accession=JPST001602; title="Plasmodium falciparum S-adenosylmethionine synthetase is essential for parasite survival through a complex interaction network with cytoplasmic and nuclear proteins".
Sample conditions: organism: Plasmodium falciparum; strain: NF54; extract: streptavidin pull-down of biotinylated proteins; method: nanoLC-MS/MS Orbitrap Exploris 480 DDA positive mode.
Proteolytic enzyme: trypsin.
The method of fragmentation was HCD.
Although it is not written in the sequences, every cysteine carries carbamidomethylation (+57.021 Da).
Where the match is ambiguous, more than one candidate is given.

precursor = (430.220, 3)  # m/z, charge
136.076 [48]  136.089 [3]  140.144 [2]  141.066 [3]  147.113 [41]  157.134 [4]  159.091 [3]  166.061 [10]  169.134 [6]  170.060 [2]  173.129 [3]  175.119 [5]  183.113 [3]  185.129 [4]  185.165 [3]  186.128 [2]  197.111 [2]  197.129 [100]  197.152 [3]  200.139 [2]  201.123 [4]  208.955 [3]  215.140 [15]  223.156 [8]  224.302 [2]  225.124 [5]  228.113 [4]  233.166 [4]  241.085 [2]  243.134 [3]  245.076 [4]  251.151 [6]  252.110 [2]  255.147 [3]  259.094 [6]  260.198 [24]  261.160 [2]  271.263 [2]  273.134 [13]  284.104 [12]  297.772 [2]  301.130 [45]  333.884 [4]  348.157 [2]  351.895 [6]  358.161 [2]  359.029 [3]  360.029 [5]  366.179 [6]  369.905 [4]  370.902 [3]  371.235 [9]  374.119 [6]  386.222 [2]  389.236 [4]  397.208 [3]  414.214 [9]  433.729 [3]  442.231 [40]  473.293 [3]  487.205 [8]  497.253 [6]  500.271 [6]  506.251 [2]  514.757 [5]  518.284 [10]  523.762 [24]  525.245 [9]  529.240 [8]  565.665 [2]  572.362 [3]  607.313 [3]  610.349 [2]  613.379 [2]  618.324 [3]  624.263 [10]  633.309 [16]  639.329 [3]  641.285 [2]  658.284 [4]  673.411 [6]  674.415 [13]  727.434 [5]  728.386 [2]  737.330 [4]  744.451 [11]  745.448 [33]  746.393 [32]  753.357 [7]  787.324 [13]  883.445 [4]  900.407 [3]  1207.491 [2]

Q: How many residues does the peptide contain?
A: Its length is 10 residues.

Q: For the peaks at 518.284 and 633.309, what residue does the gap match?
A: It works out to 115.025, which fits aspartate (D) (residue mass 115.027).

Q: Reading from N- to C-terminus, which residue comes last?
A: Lysine, i.e. K.

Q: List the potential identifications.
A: EIYHIDEEIK, probability 0.99

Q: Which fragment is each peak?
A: 136.076 [imm(Y)], 147.113 [y1], 215.140 [a2], 225.124 [b2-H2O], 243.134 [b2], 260.198 [y2], 358.161 [internal IDE], 366.179 [internal HID], 371.235 [y3-H2O], 374.119 [internal DEE], 389.236 [y3], 414.214 [internal IYH], 442.231 [y7++], 487.205 [internal IDEE], 500.271 [y4-H2O], 514.757 [y8-H2O++], 518.284 [y4], 523.762 [y8++], 525.245 [b4-H2O], 529.240 [internal YHID], 633.309 [y5], 728.386 [y6-H2O], 746.393 [y6], 753.357 [b6-H2O], 883.445 [y7], 900.407 [b7]

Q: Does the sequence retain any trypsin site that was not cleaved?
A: Missed sites: 0.

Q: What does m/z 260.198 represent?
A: At m/z 260.198: y2, corresponding to the last 2 residues (IK), charge 1+.